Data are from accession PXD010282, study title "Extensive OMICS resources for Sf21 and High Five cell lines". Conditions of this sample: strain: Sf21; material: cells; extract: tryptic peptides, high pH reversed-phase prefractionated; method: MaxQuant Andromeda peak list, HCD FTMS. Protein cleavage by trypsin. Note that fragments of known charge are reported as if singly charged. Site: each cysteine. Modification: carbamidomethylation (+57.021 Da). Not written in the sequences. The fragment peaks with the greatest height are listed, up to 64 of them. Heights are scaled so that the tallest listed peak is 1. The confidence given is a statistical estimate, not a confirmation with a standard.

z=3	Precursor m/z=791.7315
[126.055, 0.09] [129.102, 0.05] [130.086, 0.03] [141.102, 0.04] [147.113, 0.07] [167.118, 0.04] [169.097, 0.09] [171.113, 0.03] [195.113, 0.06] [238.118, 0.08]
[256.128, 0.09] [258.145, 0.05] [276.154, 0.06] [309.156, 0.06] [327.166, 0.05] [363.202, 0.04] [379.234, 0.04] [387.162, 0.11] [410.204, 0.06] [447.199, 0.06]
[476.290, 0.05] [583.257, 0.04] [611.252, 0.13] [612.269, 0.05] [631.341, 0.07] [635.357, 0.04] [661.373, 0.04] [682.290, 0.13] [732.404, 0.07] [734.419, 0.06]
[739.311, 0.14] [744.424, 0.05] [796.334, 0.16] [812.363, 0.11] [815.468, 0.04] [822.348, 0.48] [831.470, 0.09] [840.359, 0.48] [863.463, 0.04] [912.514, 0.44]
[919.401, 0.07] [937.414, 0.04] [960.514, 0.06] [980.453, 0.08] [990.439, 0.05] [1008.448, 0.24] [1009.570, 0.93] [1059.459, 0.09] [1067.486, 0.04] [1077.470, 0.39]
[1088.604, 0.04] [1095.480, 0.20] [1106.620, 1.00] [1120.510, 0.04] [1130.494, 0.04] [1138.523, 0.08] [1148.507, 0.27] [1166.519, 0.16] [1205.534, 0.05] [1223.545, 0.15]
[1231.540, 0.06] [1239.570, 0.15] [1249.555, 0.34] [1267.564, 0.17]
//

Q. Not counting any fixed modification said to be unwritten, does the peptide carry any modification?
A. None to report.

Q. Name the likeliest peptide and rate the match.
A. {"RDDSHAGTPASATPPPAINAAVEK": "confident, 99%"}

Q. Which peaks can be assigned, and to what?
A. y11 (1106.620) | y10 (1009.570) | b8 (840.359) | b8-H2O (822.348) | y9 (912.514) | b11-H2O (1077.470) | b13-H2O (1249.555) | b12-H2O (1148.507) | b10 (1008.448) | b11 (1095.480) | b13 (1267.564) | b12 (1166.519) | a13 (1239.570) | b7 (739.311) | b5 (611.252) | b6 (682.290) | a8 (812.363) | b3 (387.162) | internal GTP (256.128) | internal PA (169.097) | a12 (1138.523) | internal GTP-H2O (238.118) | a10 (980.453) | b9-H2O (919.401) | y1 (147.113) | y6 (631.341) | y2 (276.154) | internal PP (195.113) | y1-H2O (129.102) | y2-H2O (258.145) | y7 (744.424) | internal AGTP (327.166) | b10-H2O (990.439) | internal PA-CO (141.102) | a11 (1067.486) | b9 (937.414) | a5 (583.257) | internal PPPA (363.202) | internal PPAI (379.234) | y11-H2O (1088.604) | internal PP-CO (167.118) | y8 (815.468) | y1-NH3 (130.086) | internal AV (171.113)

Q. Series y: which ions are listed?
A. y1, y2, y6, y7, y8, y9, y10 and y11.